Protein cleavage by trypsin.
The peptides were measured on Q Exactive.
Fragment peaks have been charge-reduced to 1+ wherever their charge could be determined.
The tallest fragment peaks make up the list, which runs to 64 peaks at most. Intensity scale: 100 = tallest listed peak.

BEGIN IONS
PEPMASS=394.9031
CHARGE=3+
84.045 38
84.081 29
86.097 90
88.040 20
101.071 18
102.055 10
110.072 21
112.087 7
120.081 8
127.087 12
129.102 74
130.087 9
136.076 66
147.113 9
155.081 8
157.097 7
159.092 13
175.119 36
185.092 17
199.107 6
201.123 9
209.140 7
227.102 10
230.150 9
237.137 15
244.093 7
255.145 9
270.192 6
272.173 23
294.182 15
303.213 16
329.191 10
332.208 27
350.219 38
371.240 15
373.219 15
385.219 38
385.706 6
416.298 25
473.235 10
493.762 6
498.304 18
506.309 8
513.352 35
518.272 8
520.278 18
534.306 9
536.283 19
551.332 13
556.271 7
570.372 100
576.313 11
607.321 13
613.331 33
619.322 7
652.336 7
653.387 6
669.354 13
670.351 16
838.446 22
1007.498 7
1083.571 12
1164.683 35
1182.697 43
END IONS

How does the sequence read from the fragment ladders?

Converting the precursor at m/z 394.9031 (3+) to neutral mass gives 1181.687 Da.

Starting from water plus a proton (19.018), the y series reads from the C-terminus:
y1 175.119: +156.101 = R
y2 303.213: +128.094 = K
y3 416.298: +113.085 = L/I
y4 513.352: +97.054 = P
y5 570.372: +57.020 = G
MH+ - last y ion: 612.32 = residues left unassigned

For the b series, read from the N-terminus and start from a proton (1.007):
b2 270.192: +269.185 = a gap (could be L/I + R, in either order)
b3 385.219: +115.027 = D
b4 498.304: +113.085 = L/I
b5 613.331: +115.027 = D
b6 670.351: +57.020 = G

Combined: {269.185}DLDGPLKR. These steps give only the mass of each gap. L stands for leucine or isoleucine, which have the same mass.

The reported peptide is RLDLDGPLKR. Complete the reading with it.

RL weighs 269.185, for the gap of 269.185.
Peptide mass: 1181.688 Da (calculated).

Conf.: very high, 99%
Peak identities: 84.081 imm. K-NH3, 86.097 imm. L/I, 88.040 imm. D, 112.087 imm. R-NH3, 127.087 b2-NH3++, 175.119 y1, 270.192 b2, 303.213 y2, 385.219 b3, 416.298 y3, 498.304 b4, 513.352 y4, 570.372 y5, 613.331 b5, 652.336 b6-H2O, 670.351 b6, 1182.697 precursor